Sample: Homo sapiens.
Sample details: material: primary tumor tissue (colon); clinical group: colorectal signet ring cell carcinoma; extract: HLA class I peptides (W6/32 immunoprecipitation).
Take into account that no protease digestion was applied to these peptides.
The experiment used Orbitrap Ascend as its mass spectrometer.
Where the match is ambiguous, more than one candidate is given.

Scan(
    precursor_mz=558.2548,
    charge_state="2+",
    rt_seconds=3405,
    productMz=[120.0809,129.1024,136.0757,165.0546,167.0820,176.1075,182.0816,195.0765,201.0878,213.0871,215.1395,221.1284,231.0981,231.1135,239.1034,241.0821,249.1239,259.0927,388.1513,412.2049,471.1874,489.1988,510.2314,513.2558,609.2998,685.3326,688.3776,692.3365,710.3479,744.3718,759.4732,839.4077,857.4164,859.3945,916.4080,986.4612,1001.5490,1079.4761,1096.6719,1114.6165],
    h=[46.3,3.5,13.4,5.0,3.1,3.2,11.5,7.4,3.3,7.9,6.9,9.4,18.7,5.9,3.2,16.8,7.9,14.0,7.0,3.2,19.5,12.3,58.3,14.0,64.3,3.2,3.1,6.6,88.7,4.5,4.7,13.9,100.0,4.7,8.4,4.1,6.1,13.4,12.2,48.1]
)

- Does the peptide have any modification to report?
  Nope.

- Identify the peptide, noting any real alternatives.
  1. EEFTVRDGY (confidence 99%)

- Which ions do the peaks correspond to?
  120.08 (imm F), 136.08 (imm Y), 182.08 (y(1)), 221.13 (int. FT-CO), 231.10 (a(2)), 231.11 (int. FT-H2O), 239.10 (y(2)), 241.08 (b(2)-H2O), 249.12 (int. FT), 259.09 (b(2)), 388.15 (b(3)-H2O), 489.20 (b(4)-H2O), 510.23 (y(4)), 609.30 (y(5)), 692.34 (y(6)-H2O), 710.35 (y(6)), 744.37 (b(6)-H2O), 839.41 (y(7)-H2O), 857.42 (y(7)), 859.39 (b(7)-H2O), 986.46 (y(8))